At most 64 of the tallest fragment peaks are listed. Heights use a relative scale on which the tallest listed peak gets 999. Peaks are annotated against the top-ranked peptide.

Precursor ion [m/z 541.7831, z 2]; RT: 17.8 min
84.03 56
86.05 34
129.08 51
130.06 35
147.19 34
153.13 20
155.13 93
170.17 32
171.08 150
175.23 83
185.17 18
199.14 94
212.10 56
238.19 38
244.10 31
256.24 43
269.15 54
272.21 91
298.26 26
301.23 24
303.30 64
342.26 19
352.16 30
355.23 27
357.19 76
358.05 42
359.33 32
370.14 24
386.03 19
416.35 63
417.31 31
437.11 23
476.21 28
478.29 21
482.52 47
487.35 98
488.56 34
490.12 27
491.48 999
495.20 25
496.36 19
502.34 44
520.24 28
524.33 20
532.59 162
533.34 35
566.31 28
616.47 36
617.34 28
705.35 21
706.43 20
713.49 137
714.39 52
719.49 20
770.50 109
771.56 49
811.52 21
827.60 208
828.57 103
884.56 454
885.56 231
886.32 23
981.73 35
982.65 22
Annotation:
ion	m/z
y_1+	175.23
y_2+	303.30
y_3+	416.35
y_4+	487.35
y_5+	616.47
y_6+	713.49
y_7+	770.50
y_8+	827.60
y_9+	884.56
y_10+	981.73
y_10++	491.48
b_2+	199.14
b_3+	256.24
b_5+	370.14
b_3-H2O+	238.19
b_5-H2O+	352.16
a_2+	171.08
precursor-H2O++	532.59
y_6+ M+1	714.39
y_7+ M+1	771.56
y_8+ M+1	828.57
y_9+ M+1	885.56
y_10+ M+1	982.65
Plausible peptides: {"TPGGGPEALQR": 0.99}
Modified residues: none | Formula: C45H75N15O16 | Monoisotopic mass: 1081.5516 Da | Error: +0.0 ppm | Explained intensity: 70% | Bond coverage: 10 of 10 | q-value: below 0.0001 | Protein match: Uncharacterized protein (TGME49_235730, A0A125YQF4)

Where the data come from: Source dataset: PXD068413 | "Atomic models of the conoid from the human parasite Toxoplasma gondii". Species: Toxoplasma gondii. The digest was prepared with trypsin. Run on Orbitrap Eclipse. Fragment tolerance: 0.5 m/z.